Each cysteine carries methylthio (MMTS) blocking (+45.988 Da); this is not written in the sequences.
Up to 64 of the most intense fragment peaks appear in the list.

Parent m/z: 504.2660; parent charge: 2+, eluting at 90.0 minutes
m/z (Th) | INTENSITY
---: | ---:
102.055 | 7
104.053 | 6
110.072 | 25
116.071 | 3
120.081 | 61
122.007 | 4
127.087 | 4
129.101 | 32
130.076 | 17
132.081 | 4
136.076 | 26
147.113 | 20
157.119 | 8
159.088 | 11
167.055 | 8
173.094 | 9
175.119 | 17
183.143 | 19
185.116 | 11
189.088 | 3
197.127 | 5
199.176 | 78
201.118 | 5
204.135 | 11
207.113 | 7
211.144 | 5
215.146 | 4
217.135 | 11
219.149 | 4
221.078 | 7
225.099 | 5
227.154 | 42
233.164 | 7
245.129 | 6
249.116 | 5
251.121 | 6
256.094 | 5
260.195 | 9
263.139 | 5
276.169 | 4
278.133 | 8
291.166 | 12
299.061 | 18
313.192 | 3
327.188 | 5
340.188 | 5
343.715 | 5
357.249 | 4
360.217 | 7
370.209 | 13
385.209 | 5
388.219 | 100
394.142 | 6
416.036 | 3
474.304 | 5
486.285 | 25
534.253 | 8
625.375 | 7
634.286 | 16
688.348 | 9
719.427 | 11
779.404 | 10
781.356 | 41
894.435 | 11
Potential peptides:
  ILFMDPSGK [0.99]
Formula: C46H74N10O13S
Theoretical neutral mass: 1006.5158 Da
Precursor mass error: +1.7 ppm
Bonds covered: 7 of 8
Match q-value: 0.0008
Residues the ladder does not order: M4-D5
Labelled peaks:
ion	m/z
y1	147.113
y2	204.135
y3	291.166
y4	388.219
y6	634.286
y7	781.356
y8	894.435
y1-18	129.101
y4-18	370.209
internal FMD	394.142
imm M	104.053
imm F	120.081

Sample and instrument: The sample was sourced from Gallus gallus. Conditions of this sample: strain: specific-pathogen-free White Leghorn; material: spleen; time: 4 days post-infection. Proteins were cut into peptides with trypsin. Measurements were performed with Q Exactive as the instrument.